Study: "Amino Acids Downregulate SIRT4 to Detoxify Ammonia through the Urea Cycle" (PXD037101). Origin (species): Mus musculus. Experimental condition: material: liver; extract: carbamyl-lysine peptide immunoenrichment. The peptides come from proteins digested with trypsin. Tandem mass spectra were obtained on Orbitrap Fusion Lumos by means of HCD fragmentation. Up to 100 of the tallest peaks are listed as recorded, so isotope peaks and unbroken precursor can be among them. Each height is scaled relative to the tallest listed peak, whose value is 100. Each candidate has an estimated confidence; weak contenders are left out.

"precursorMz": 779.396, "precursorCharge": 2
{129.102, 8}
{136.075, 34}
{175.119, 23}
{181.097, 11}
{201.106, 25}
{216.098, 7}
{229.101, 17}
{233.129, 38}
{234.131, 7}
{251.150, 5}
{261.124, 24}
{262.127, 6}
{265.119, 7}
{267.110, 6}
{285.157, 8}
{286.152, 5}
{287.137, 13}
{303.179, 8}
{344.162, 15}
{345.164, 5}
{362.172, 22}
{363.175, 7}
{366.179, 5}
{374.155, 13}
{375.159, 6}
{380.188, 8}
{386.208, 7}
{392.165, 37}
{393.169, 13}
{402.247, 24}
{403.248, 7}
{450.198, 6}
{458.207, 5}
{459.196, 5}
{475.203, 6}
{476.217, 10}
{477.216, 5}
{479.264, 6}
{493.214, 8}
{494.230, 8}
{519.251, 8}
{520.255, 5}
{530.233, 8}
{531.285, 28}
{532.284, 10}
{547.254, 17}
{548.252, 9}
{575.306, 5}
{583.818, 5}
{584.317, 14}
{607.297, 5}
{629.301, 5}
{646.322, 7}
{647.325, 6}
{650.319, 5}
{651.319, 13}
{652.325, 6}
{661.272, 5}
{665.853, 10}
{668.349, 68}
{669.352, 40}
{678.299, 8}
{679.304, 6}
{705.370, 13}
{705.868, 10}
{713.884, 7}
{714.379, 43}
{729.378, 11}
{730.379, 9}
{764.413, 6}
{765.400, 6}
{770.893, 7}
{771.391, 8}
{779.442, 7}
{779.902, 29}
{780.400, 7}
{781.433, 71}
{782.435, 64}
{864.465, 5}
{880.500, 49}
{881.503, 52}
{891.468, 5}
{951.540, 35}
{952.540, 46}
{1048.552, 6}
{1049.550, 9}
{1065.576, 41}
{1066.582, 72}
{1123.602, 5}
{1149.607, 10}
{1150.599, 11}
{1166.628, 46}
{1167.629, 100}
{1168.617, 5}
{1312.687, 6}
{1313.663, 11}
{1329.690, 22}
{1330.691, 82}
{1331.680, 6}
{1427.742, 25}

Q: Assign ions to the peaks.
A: Imm-Y at 136.075 | y1 at 175.119 | a2 at 201.106 | internal TN at 216.098 | b2 at 229.101 | internal PY-CO at 233.129 | internal PY-CO M+1 at 234.131 | internal IH at 251.150 | internal PY at 261.124 | internal PY M+1 at 262.127 | internal YT at 265.119 | internal HE at 267.110 | internal NAV at 285.157 | y2-NH3 at 286.152 | internal TNA at 287.137 | y2 at 303.179 | internal PYT-H2O at 344.162 | internal PYT-H2O M+1 at 345.164 | internal PYT at 362.172 | internal PYT M+1 at 363.175 | internal HEV at 366.179 | b3-H2O at 374.155 | b3-H2O M+1 at 375.159 | b3 at 392.165 | b3 M+1 at 393.169 | y3 at 402.247 | y3 M+1 at 403.248 | internal YTNA at 450.198 | b4-H2O at 475.203 | internal PYTN at 476.217 | internal PYTN M+1 at 477.216 | internal VIHE at 479.264 | b4 at 493.214 | y4 at 531.285 | y4 M+1 at 532.284 | internal PYTNA at 547.254 | internal PYTNA M+1 at 548.252 | y10-NH3++ at 575.306 | y10++ at 583.818 | internal PYTNAV at 646.322 | y5-NH3 at 651.319 | y5-NH3 M+1 at 652.325 | b6-NH3 at 661.272 | y5 at 668.349 | y5 M+1 at 669.352 | b6 at 678.299 | b6 M+1 at 679.304 | y12-NH3++ at 705.370 | y12-NH3++ M+1 at 705.868 | y12++ at 713.884 | y6-NH3 at 764.413 | y6 at 781.433 | y6 M+1 at 782.435 | y7 at 880.500 | y7 M+1 at 881.503 | y8 at 951.540 | y9-NH3 at 1048.552 | y9 at 1065.576 | y10-NH3 at 1149.607 | y10 at 1166.628 | y11 at 1329.690

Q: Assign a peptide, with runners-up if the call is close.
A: {"MPYTNAVIHEVQR": "99%"}

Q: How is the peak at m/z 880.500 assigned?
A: m/z 880.500 represents y7, namely the last 7 residues (VIHEVQR), charge 1+.